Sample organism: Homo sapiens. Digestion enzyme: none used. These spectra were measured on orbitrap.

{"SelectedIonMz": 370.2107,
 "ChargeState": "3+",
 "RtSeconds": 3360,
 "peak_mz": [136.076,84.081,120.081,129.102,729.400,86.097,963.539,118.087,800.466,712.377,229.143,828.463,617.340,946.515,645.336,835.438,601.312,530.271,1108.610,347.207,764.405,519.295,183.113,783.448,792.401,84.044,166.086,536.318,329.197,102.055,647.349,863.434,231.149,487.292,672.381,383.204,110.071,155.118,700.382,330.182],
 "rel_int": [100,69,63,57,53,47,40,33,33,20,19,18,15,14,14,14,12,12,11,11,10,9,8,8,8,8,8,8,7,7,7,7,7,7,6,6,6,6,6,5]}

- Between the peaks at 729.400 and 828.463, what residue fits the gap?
  That is a gap of 99.063, so it matches valine (V) (residue mass 99.068).

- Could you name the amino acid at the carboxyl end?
  That is valine (V).

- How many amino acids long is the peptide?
  Peptide length = 9 residues.

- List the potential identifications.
  KAFPERVYV
Reliability: 99%

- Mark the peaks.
  118.087 [y1] | 536.318 [y4] | 347.207 [b3] | 729.400 [b6] | 828.463 [b7] | 519.295 [y4-NH3] | 647.349 [y5-H2O] | 183.113 [b2-NH3] | 329.197 [b3-H2O] | 330.182 [b3-NH3] | 712.377 [b6-NH3] | 1108.610 [parent] | 383.204 [internal-PER] | 530.271 [internal-FPER] | 645.336 [internal-PERVY] | 84.044 [immonium E-H2O] | 84.081 [immonium K-NH3] | 102.055 [immonium E] | 120.081 [immonium F] | 136.076 [immonium Y]

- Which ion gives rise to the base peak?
  m/z: 136.076 | Ion: immonium Y | Description: the immonium ion of tyrosine

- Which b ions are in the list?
  b3, b6 and b7.

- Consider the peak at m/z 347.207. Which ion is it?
  The ion at m/z 347.207 is b3, corresponding to the first 3 residues (KAF), charge 1+.

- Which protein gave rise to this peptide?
  GRB2-associated and regulator of MAPK protein 1 (GAREM1, Q9H706), residues 114 to 122.